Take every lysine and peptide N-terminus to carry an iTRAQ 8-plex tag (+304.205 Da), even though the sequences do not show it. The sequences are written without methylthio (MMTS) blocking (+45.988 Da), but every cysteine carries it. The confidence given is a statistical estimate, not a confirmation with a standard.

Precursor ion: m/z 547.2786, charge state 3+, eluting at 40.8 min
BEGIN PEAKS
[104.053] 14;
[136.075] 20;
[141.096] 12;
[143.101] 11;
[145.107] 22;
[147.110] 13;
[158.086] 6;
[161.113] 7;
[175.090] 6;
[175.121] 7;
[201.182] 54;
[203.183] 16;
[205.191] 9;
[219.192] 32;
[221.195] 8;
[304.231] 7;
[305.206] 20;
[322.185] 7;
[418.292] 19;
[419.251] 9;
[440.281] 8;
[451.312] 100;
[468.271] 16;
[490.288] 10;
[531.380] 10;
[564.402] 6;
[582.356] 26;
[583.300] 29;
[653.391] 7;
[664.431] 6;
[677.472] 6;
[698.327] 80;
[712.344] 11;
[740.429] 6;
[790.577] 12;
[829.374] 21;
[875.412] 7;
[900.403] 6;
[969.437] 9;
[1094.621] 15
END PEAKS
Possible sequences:
#1 YDDMASAMK (prob. 0.99)
PTMs: only the fixed ones; Molecular formula: C56[13C]14H114N16[15N]2O22S2; Mass error: -4.1 ppm; Share of listed intensity explained: 50%; Bond coverage: 8 of 8; Precursor neutral mass: 1638.814 Da; Residues the ladder does not order: none
Matched peaks:
BEGIN PEAKS
[104.053] 14 immonium M;
[136.075] 20 immonium Y;
[141.096] 12 unassigned;
[143.101] 11 unassigned;
[145.107] 22 unassigned;
[147.110] 13 unassigned;
[158.086] 6 unassigned;
[161.113] 7 unassigned;
[175.090] 6 unassigned;
[175.121] 7 unassigned;
[201.182] 54 unassigned;
[203.183] 16 unassigned;
[205.191] 9 unassigned;
[219.192] 32 unassigned;
[221.195] 8 unassigned;
[304.231] 7 unassigned;
[305.206] 20 unassigned;
[322.185] 7 unassigned;
[418.292] 19 unassigned;
[419.251] 9 unassigned;
[440.281] 8 a1+;
[451.312] 100 y1+;
[468.271] 16 b1+;
[490.288] 10 unassigned;
[531.380] 10 unassigned;
[564.402] 6 unassigned;
[582.356] 26 y2+;
[583.300] 29 b2+;
[653.391] 7 y3+;
[664.431] 6 unassigned;
[677.472] 6 unassigned;
[698.327] 80 b3+;
[712.344] 11 unassigned;
[740.429] 6 y4+;
[790.577] 12 unassigned;
[829.374] 21 b4+;
[875.412] 7 unassigned;
[900.403] 6 b5+;
[969.437] 9 b6-H2O+;
[1094.621] 15 unassigned
END PEAKS

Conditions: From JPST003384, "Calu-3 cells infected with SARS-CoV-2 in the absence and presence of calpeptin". Biological source: Homo sapiens. Recorded for this sample: strain: Calu-3; material: cells. Cleavage enzyme: trypsin. The instrument used was TripleTOF 5600.